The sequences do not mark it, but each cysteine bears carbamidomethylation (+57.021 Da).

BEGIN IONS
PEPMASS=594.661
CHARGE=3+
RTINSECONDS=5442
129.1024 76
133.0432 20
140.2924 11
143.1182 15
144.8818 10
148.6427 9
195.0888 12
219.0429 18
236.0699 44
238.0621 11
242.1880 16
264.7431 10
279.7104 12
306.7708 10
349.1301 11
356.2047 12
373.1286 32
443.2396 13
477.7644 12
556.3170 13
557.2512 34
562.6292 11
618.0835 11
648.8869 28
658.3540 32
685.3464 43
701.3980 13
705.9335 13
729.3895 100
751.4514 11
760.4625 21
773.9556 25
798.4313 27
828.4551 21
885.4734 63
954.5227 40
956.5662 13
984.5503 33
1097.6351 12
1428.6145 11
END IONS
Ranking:
- DRITTAAVGVLKAIHCG (0.99)
Chemical formula: C76H132N24O23S
Monoisotopic mass: 1780.9618 Da
Share of listed intensity explained: 67%
Bond coverage: 11 of 16
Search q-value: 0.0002
Organism: Trichoplusia ni
Measured neutral mass: 1780.961 Da
Marked peaks:
  133.0432 C(cam) immonium
  236.0699 y(2)
  242.1880 internal LK
  373.1286 y(3)
  443.2396 b(9)^2
  477.7644 y(9)^2
  556.3170 y(16)^3
  557.2512 y(5)
  648.8869 b(13)^2
  658.3540 b(6)
  685.3464 y(6)
  701.3980 a(7)
  729.3895 b(7)
  773.9556 b(15)^2
  798.4313 y(7)
  828.4551 b(8)
  885.4734 b(9)
  954.5227 y(9)
  984.5503 b(10)
  1097.6351 b(11)

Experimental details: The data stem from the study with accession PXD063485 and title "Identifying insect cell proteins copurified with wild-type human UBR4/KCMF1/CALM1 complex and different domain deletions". Source species: Trichoplusia ni. Human UBR4/KCMF1/CALM1 E4 ubiquitin ligase complexes (wild type and deletions of the KCMF1 ZZ-DZB domain, the UBR4 BS2 domain or the UBR4 UBL domain) were purified from insect cells. LC-MS identified insect proteins that copurify with the complexes, looking for proteins lost on domain deletion. Digests with three proteases were used to map the native N-termini of the copurified proteins. Each run is a combined search result covering several complex variants. Sample details: strain: High Five cells; material: purified recombinant human UBR4/KCMF1/CALM1 complex with copurified insect proteins; extract: HisTrap affinity and size-exclusion purification. Protease used: Asp-N. Measured on Orbitrap Exploris 480 (HCD).